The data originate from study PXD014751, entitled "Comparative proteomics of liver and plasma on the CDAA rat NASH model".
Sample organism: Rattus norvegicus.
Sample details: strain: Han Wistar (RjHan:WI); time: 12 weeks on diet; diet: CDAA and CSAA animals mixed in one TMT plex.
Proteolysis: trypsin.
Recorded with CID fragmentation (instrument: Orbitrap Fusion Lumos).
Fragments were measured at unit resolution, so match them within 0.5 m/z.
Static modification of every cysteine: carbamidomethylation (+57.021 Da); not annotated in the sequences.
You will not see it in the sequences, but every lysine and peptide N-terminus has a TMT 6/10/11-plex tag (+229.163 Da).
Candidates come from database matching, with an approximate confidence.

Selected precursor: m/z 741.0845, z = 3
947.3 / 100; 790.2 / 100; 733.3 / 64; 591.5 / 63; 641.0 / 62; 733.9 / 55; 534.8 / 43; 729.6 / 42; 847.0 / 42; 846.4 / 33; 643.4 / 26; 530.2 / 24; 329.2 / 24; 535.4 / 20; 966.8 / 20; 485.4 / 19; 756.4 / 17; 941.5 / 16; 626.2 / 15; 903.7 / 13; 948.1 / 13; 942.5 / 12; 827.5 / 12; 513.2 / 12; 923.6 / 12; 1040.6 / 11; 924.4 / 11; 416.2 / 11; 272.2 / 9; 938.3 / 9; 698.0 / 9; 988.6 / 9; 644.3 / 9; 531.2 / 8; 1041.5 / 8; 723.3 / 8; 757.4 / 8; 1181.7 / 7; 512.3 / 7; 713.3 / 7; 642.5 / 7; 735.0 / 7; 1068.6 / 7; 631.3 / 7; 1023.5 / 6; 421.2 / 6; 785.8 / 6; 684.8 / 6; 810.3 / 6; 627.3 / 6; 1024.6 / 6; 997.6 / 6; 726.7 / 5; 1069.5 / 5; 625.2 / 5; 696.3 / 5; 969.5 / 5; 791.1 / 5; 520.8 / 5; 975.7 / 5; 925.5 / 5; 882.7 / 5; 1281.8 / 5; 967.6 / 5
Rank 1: TGENPLQVLVNAIINSGPR (99%)
Elemental formula: C94[13C]4H166N27[15N]O30 | Explained intensity: 69% | Cleavages seen: 12 of 18 | Source protein: Small ribosomal subunit protein uS7 (Rps5, P24050) | Residues: 104-122 | Measured neutral mass: 2220.232 Da | Cleavage: one end was not made by the enzyme
Fragment assignments:
272.2 y2
329.2 y3
416.2 y4
485.4 b7^2
513.2 y5-NH3
520.8 y10^2
530.2 y5
531.2 y5+i
534.8 b8^2
591.5 b9^2
631.3 b4
641.0 b10^2
643.4 y6
644.3 y6+i
698.0 b11^2
733.3 b12^2
756.4 y7
757.4 y7+i
790.2 b13^2
827.5 y8
846.4 b14^2
903.7 b15^2
938.3 b16-H2O^2
941.5 y9
947.3 b16^2
966.8 b17-H2O^2
969.5 b7
975.7 b17^2
1023.5 y10-NH3
1040.6 y10
1041.5 y10+i
1068.6 b8
1069.5 b8+i
1181.7 b9